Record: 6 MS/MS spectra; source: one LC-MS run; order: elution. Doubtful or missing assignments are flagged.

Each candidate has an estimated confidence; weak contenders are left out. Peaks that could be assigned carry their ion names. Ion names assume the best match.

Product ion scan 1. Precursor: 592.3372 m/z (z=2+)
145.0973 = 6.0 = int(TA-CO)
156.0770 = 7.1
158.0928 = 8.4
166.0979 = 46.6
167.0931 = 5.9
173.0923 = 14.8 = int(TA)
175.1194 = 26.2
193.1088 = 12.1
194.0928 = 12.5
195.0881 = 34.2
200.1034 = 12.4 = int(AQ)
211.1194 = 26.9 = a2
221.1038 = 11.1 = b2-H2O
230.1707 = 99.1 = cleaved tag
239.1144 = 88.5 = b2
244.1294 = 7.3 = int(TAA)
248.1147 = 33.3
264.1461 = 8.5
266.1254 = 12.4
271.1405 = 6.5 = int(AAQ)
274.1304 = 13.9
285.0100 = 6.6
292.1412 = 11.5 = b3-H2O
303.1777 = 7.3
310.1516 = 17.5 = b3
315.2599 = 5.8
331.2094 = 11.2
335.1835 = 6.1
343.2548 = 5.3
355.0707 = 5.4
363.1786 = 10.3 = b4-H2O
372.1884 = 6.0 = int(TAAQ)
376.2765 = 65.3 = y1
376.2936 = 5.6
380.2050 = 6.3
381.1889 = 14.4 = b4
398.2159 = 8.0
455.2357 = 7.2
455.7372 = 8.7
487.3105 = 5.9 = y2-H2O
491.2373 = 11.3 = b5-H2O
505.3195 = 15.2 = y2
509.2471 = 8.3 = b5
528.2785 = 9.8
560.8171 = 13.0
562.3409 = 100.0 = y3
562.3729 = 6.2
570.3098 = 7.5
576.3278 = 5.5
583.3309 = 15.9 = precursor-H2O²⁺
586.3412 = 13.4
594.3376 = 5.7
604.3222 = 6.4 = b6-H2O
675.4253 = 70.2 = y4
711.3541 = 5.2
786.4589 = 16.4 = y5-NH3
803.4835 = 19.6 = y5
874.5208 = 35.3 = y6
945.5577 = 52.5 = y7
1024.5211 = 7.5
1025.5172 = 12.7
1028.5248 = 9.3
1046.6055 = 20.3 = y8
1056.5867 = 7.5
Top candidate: HTAAQLGEK(tmt)
Estimated confidence: high, 99%
Close rivals: nothing close
Modified residues: a TMT 6/10/11-plex tag on K9
Error: +3.3 ppm
Cleavages seen: 8 of 8
Observed mass: 1182.660 Da

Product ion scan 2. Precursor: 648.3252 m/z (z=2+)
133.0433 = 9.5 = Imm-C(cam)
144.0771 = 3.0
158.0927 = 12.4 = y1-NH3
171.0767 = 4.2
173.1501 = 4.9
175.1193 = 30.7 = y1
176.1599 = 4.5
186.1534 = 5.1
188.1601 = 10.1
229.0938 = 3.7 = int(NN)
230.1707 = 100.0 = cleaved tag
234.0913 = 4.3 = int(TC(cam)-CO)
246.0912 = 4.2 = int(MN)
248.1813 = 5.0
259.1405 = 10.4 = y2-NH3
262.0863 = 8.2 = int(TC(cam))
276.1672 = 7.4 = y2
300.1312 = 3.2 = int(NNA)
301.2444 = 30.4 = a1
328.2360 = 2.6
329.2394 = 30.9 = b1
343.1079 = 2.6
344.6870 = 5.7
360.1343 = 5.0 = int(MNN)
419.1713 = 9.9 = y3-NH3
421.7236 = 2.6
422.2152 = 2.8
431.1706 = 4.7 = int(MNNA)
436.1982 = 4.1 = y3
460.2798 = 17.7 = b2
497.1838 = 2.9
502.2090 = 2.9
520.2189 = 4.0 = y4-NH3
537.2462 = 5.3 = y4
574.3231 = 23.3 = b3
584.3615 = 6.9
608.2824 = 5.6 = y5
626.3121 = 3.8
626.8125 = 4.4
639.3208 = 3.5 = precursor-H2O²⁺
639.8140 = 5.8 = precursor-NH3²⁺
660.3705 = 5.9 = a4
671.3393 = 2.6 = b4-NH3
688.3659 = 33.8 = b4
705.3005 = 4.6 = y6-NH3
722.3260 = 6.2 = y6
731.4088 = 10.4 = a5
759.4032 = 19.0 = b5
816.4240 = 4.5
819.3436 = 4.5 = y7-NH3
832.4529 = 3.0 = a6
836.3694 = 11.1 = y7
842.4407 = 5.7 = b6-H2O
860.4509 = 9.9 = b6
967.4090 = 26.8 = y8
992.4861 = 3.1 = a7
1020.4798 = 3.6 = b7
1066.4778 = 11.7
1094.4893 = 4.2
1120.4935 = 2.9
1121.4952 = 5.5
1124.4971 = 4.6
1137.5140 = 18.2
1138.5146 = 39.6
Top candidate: (tmt)-VMNNATC(cam)TR
Estimated confidence: high, 99%
Close rivals: nothing close
Modified residues: a TMT 6/10/11-plex tag on the N-terminus and carbamidomethylation on C7
Error: +2.6 ppm
Cleavages seen: 8 of 8
Observed mass: 1294.636 Da

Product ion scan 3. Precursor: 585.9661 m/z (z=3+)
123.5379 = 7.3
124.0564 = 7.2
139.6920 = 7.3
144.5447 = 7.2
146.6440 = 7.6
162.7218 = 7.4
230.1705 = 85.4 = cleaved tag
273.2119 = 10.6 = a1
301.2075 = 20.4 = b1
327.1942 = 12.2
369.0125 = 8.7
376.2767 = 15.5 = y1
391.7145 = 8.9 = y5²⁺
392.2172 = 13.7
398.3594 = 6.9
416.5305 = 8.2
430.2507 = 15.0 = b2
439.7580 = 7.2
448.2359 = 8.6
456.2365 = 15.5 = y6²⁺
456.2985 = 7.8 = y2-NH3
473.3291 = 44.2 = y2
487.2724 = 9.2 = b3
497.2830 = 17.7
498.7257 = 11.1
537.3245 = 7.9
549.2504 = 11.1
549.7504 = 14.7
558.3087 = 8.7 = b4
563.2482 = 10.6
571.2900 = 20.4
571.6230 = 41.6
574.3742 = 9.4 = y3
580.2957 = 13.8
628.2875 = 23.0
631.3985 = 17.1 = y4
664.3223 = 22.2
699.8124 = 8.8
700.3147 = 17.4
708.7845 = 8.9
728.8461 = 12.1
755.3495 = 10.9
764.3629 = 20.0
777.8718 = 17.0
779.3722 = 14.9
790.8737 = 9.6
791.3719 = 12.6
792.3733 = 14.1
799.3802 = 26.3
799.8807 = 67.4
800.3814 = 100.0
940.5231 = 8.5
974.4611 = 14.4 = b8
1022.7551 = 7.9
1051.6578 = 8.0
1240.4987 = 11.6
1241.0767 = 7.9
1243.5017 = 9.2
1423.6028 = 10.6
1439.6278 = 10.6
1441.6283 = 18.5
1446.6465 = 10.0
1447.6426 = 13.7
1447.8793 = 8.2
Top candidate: (tmt)-AEGAGTEEEGTPK(tmt), carrying a sodium ion in place of a proton (+21.982 Da) at an undetermined site
Estimated confidence: fairly high, 90%
Close rivals: nothing close
Observed mass: 1754.876 Da

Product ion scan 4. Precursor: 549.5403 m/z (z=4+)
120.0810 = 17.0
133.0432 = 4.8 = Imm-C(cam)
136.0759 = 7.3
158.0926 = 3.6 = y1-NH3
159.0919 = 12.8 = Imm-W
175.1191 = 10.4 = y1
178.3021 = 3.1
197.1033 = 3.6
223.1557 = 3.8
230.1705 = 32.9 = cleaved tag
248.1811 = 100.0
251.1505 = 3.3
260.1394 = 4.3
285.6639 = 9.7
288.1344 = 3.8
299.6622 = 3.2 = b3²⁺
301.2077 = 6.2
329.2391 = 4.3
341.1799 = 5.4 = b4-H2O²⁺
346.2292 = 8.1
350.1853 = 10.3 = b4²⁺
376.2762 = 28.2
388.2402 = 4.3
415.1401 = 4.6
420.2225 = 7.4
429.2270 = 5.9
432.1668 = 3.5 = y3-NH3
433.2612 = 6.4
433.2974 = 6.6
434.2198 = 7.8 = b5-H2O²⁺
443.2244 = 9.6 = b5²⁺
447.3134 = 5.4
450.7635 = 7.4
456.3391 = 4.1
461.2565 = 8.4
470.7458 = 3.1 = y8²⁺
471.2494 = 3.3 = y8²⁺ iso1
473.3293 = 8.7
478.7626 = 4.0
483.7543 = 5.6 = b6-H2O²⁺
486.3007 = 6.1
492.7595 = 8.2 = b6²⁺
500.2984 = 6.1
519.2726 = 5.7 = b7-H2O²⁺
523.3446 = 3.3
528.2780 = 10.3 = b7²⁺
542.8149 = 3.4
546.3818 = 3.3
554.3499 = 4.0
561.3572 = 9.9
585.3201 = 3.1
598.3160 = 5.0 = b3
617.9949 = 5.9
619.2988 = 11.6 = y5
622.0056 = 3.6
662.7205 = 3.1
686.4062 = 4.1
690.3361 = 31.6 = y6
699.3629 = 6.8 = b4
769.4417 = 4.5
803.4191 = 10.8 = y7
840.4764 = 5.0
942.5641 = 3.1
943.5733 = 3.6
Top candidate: (tmt)-SSH(cam)TWVALSHIAGLC(cam)NR
Estimated confidence: low, 45%
Close rivals: none of these [low, 55%]
Observed mass: 2194.132 Da

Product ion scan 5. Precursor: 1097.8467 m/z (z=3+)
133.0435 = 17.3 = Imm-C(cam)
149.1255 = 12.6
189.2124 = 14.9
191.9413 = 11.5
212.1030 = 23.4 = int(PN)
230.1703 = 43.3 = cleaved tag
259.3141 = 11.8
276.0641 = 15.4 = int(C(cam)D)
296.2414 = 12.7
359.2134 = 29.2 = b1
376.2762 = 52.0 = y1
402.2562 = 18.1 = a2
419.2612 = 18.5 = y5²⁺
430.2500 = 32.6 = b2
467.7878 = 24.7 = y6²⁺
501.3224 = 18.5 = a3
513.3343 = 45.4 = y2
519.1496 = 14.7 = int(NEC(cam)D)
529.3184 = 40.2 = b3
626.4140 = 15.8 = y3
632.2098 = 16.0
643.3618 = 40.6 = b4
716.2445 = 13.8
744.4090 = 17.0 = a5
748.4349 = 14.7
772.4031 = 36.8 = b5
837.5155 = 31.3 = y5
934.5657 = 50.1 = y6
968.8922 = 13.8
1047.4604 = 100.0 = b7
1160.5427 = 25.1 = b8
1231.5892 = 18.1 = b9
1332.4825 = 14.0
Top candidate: (tmt)-EAVNEC(cam)DIAETC(cam)TGDSSQC(cam)PPNLHK(tmt) with an M+1 precursor
Estimated confidence: high, 99%
Close rivals: nothing close
Modified residues: a TMT 6/10/11-plex tag on the N-terminus, carbamidomethylation on C6, carbamidomethylation on C12, carbamidomethylation on C19 and a TMT 6/10/11-plex tag on K25
Cleavages seen: 13 of 24
Observed mass: 3290.518 Da (M+1 peak)

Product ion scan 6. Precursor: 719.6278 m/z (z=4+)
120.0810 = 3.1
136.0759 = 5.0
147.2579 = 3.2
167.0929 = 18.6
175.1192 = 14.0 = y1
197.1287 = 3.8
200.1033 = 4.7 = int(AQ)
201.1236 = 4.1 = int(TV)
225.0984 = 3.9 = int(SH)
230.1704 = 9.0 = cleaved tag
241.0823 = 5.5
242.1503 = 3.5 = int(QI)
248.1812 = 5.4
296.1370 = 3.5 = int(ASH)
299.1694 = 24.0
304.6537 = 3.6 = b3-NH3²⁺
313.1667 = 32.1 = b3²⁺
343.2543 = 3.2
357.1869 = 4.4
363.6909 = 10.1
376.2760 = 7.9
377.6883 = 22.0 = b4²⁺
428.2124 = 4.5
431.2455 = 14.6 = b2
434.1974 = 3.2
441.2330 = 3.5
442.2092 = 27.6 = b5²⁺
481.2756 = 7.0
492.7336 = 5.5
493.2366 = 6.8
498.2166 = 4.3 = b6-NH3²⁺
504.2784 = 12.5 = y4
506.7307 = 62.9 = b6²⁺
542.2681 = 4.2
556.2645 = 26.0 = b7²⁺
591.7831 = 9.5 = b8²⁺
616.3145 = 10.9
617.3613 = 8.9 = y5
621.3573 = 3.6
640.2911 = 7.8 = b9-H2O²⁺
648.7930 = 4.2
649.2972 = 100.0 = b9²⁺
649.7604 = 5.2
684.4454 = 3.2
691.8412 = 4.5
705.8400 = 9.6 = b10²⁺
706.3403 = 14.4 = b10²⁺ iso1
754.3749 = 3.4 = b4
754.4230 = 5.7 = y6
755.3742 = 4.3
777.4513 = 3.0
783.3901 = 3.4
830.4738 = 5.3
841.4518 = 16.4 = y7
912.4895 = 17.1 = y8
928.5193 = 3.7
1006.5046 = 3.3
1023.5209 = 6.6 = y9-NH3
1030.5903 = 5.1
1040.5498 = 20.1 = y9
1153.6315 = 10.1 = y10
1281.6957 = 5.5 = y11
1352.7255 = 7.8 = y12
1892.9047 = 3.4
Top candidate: (tmt)-SNH(cam)EEEVADLLAQIQASHITVER
Estimated confidence: medium, 75%
Close rivals: none of these [very low, 25%]
Observed mass: 2874.482 Da

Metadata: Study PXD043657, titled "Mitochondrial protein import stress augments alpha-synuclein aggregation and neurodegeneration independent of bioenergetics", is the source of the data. Biological source: Mus musculus. The sample: material: spinal cord, Triton X-100 insoluble fraction; extract: 0.5% Triton X-100 insoluble fraction. Proteins were proteolysed with trypsin. Instrument used: Orbitrap Fusion Lumos.